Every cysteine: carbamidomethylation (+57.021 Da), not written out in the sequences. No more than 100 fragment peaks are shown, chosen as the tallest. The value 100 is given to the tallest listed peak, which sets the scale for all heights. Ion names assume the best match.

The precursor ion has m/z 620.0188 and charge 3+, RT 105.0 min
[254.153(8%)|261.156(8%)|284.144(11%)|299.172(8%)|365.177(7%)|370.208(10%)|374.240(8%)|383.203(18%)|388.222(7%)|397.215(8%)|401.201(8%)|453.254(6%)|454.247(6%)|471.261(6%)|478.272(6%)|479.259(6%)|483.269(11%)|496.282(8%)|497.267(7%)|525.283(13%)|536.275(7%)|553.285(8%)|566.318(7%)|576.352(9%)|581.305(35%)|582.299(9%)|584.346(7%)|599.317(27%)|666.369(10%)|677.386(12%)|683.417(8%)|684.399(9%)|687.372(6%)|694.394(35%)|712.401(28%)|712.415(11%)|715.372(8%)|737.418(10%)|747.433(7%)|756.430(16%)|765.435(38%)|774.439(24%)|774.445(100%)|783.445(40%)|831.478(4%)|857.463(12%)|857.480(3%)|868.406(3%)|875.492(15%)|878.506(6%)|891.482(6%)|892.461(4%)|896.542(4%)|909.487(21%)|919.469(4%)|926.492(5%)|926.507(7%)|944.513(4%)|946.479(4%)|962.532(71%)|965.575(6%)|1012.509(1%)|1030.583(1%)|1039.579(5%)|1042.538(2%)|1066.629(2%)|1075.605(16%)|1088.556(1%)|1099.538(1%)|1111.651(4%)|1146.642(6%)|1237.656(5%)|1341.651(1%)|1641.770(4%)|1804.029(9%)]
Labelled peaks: y2 +NK at 261.156 | y3 +I at 374.240 | y6 +TTT at 677.386 | y7 +P at 774.439 | y8 +T at 875.492 | y9 +S at 962.532 | y10 +I at 1075.605 | y11 +A at 1146.642 | y14++ +AGL at 694.394 | b5 at 471.261 | b7 +AG at 599.317 | b8 +L at 712.401 | b9 +A at 783.445 | y7-H2O at 756.430 | y8-H2O at 857.480 | y9-H2O at 944.513 | b4-NH3 at 397.215 | b5-H2O at 453.254 | b7-H2O at 581.305 | b9-H2O at 765.435 | b10-H2O at 878.506 | int. LGAG at 299.172
Proposed peptides:
1. QATLGAGLAISTPTTTINK - 99%
Mods: none | Calculated mass: 1857.0207 Da | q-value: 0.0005 | Order not shown by the fragments: Q1-G5, A6-G7, N18-K19

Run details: Species: Xenopus laevis. Cleaved with trypsin. Data were collected on TripleTOF 4600.